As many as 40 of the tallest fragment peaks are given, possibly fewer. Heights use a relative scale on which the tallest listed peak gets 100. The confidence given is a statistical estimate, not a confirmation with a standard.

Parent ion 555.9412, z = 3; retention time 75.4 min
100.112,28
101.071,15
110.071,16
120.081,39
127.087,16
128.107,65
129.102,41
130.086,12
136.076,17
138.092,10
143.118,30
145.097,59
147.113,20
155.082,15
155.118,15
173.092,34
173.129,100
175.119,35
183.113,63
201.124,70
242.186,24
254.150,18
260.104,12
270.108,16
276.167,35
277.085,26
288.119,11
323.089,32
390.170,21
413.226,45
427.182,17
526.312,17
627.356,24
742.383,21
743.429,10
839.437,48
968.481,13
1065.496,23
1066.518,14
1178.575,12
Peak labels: y1 175.119; y2 276.167; y3 413.226; y4 526.312; y5 627.356; y6 742.383; y7 839.437; y8 968.481; y9 1065.496; y10 1178.575; b2 201.124; b2-H2O 183.113; b3-H2O 254.150; a2 173.129; int(TA-CO) 145.097; int(TA-H2O) 155.082; int(TA) 173.092; int(ATD-H2O) 270.108; int(ATD) 288.119; int(TDLD[Dehydrated]) 427.182; immonium H 110.071
Candidates: {"VTATDLD[Dehydrated]EPDTLHTR": 0.85}
Monoisotopic mass: 1664.8006 Da
Backbone bonds with an ion: 11 of 14
Protein: Desmocollin-1 (DSC1, Q08554)
Location: 264-278
Residues the ladder does not order: V1-T2, A3-D5

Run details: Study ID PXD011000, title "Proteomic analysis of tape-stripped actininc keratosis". Taxon: Homo sapiens. Proteins were proteolysed with trypsin. Instrument and fragmentation method: Q Exactive, HCD.